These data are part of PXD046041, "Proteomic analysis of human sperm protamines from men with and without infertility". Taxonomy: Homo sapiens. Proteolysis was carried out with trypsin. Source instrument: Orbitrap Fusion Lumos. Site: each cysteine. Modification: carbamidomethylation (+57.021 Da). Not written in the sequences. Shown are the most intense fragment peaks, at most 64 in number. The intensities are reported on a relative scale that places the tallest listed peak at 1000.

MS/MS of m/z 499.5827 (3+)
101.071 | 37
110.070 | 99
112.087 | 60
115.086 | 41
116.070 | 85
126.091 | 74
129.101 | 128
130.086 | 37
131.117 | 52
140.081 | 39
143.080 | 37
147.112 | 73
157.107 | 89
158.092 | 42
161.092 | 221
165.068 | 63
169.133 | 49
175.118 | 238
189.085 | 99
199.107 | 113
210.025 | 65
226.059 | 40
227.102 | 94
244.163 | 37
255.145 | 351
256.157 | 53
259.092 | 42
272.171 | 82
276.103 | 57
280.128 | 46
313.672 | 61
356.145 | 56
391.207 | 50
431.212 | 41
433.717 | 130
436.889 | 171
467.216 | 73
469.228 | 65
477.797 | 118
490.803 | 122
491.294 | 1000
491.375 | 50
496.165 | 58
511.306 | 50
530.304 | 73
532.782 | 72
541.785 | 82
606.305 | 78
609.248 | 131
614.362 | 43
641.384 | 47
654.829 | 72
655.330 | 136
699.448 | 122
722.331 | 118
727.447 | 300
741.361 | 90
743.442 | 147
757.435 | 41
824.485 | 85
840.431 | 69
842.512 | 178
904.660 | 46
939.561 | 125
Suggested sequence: TSPEELVN(+0.98)DHARK
Estimated confidence: high
Runners-up: none
Error: -0.3 ppm
From protein: Sperm protein associated with the nucleus on the X chromosome D (SPANXD, Q9BXN6)
Order taken from the database: T1-S2, E5-L6, H10-R12
Peak assignments:
101.071 | 37 "n/a"
110.070 | 99 "imm. H"
112.087 | 60 "imm. R-NH3"
115.086 | 41 "n/a"
116.070 | 85 "n/a"
126.091 | 74 "n/a"
129.101 | 128 "y1-H2O"
130.086 | 37 "y1-NH3"
131.117 | 52 "n/a"
140.081 | 39 "n/a"
143.080 | 37 "n/a"
147.112 | 73 "y1"
157.107 | 89 "n/a"
158.092 | 42 "n/a"
161.092 | 221 "a2"
165.068 | 63 "n/a"
169.133 | 49 "n/a"
175.118 | 238 "n/a"
189.085 | 99 "b2"
199.107 | 113 "n/a"
210.025 | 65 "n/a"
226.059 | 40 "n/a"
227.102 | 94 "n/a"
244.163 | 37 "n/a"
255.145 | 351 "n/a"
256.157 | 53 "y4(2+)"
259.092 | 42 "n/a"
272.171 | 82 "n/a"
276.103 | 57 "n/a"
280.128 | 46 "n/a"
313.672 | 61 "y5(2+)"
356.145 | 56 "n/a"
391.207 | 50 "n/a"
431.212 | 41 "n/a"
433.717 | 130 "n/a"
436.889 | 171 "y11(3+)"
467.216 | 73 "n/a"
469.228 | 65 "n/a"
477.797 | 118 "n/a"
490.803 | 122 "n/a"
491.294 | 1000 "n/a"
491.375 | 50 "n/a"
496.165 | 58 "n/a"
511.306 | 50 "y4"
530.304 | 73 "n/a"
532.782 | 72 "y9-H2O(2+)"
541.785 | 82 "y9(2+)"
606.305 | 78 "y10(2+)"
609.248 | 131 "n/a"
614.362 | 43 "n/a"
641.384 | 47 "n/a"
654.829 | 72 "y11(2+)"
655.330 | 136 "n/a"
699.448 | 122 "n/a"
722.331 | 118 "n/a"
727.447 | 300 "n/a"
741.361 | 90 "y6"
743.442 | 147 "n/a"
757.435 | 41 "n/a"
824.485 | 85 "n/a"
840.431 | 69 "y7"
842.512 | 178 "n/a"
904.660 | 46 "n/a"
939.561 | 125 "n/a"